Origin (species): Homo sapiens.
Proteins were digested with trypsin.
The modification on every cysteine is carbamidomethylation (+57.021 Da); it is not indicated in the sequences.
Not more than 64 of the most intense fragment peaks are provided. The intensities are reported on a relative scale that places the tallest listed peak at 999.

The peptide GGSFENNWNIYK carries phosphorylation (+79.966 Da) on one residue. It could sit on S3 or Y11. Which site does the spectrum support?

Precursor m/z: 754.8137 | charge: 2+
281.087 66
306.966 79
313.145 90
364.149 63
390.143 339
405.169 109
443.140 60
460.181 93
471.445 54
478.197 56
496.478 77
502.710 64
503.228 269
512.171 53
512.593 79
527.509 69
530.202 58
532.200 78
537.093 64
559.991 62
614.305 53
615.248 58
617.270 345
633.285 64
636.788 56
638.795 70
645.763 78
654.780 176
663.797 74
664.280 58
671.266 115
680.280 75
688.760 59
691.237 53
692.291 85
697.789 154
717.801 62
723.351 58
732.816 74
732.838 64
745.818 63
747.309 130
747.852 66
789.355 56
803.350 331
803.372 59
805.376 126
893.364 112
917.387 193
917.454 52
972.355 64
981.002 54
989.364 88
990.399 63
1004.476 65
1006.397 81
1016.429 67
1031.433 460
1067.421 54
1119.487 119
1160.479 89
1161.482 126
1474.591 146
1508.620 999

The site is Y11: GGSFENNWNIY(ph)K. ion(s): y2 at 390.143, y4 at 617.270 and y7 at 1031.433 | fits: Y11 | does not fit: S3.

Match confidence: very high
Peak labels: 364.15 -> internal SFE; 390.14 -> y2; 460.18 -> b5-H2O; 478.20 -> b5; 503.23 -> y3; 617.27 -> y4; 645.76 -> y9-NH3++; 697.79 -> y10++; 803.35 -> y5; 917.39 -> y6; 1006.40 -> b9; 1031.43 -> y7; 1119.49 -> b10; 1160.48 -> y8; 1161.48 -> y8 13C; 1508.62 -> parent